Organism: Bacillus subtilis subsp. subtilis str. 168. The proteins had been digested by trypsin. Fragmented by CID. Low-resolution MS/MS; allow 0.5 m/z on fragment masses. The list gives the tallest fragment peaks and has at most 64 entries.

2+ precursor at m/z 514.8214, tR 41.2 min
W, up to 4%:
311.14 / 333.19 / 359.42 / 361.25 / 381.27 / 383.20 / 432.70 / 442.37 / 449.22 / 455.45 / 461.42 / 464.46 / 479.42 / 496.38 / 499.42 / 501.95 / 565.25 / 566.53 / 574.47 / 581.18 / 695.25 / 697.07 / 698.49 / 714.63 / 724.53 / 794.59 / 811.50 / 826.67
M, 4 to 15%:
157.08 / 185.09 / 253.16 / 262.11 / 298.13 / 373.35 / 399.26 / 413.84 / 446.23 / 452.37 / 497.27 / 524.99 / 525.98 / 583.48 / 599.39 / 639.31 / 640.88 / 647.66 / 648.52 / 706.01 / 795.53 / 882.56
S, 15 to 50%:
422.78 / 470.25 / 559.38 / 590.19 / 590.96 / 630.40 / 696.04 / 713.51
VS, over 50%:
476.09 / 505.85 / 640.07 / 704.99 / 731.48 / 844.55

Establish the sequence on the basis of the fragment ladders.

For the precursor at m/z 514.8214 in charge state 2+, the neutral mass is 1027.628 Da.

From a start of water plus a proton (19.018), the y ions read from the C-terminal end:
y? 446.23: +427.21 = an open gap
y? 559.38: +113.15 = L/I
y? 630.40: +71.02 = A
y? 731.48: +101.08 = T
y? 844.55: +113.07 = L/I
How far from the last y ion to MH+? 184.09 = a gap, perhaps A + L/I, or P + S

Here is the b series, read from the N-terminus and starting from a proton (1.007):
b2 185.09: +184.08 = a gap, perhaps A + L/I, or P + S
b3 298.13: +113.04 = L/I
b4 399.26: +101.13 = T
b5 470.25: +70.99 = A
b6 583.48: +113.23 = L/I
b7 698.49: +115.01 = D
b8 811.50: +113.01 = L/I
b9 882.56: +71.06 = A
Whole peptide (MH+, less water) minus the last b ion: 128.06 = K/Q

Putting the steps together: [184.08]LTALDLA(K/Q). This is not a full sequence. I and L are not distinguished.

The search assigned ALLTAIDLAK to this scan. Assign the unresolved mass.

AL weighs 184.121, for the gap of 184.08.
Whole peptide: calculated 1027.628 Da, measured 1027.628.

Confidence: 99%
Assigned peaks: 505.85: parent-H2O^2, 844.55: y8, 731.48: y7, 630.40: y6, 559.38: y5, 422.78: y8^2, 713.51: y7-H2O, 470.25: b5, 298.13: b3, 185.09: b2, 399.26: b4, 446.23: y4, 157.08: a2, 452.37: b5-H2O, 583.48: b6, 882.56: b9, 381.27: b4-H2O, 811.50: b8, 714.63: y7-H2O M+1, 698.49: b7